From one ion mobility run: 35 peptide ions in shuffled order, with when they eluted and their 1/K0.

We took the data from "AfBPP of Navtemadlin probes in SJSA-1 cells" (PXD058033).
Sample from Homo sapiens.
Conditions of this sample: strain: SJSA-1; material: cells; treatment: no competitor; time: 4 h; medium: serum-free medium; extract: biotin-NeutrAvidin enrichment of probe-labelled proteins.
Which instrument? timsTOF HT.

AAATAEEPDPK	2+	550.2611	3.3	0.872
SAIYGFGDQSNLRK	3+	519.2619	8.4	0.879
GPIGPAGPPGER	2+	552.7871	6.0	0.914
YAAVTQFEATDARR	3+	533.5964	7.9	0.874
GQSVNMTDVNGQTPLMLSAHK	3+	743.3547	12.0	1.006
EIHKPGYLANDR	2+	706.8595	4.9	0.994
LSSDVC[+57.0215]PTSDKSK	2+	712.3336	3.7	0.992
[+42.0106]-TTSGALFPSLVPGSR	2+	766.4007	18.6	1.144
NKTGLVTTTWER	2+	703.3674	8.1	1.022
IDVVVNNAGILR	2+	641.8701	13.3	0.956
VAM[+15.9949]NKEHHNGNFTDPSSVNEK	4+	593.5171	4.0	0.863
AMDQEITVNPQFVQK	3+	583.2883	12.0	0.903
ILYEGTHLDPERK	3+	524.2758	7.5	0.859
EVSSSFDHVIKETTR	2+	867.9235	8.4	1.134
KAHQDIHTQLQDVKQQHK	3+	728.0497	3.9	0.973
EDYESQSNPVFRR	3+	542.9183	7.2	0.862
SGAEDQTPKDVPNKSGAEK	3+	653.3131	3.2	0.916
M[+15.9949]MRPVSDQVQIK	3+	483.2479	6.6	0.863
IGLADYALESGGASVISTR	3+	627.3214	16.2	0.966
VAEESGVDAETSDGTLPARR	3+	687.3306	6.3	0.948
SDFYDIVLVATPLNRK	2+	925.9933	18.7	1.245
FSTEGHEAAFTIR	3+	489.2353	8.4	0.865
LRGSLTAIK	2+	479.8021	6.4	0.903
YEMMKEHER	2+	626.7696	3.7	0.943
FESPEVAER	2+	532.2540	6.5	0.895
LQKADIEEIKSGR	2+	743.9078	5.8	1.051
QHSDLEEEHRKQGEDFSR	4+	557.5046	3.6	0.858
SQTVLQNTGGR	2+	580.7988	4.5	0.898
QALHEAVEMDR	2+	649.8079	5.8	0.980
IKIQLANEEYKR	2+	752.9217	7.8	1.119
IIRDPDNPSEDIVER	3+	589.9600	8.0	0.854
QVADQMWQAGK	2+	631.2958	8.0	0.965
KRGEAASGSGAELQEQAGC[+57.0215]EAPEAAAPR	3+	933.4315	6.3	1.008
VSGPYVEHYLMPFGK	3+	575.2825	15.6	0.876
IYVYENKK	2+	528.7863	4.6	0.913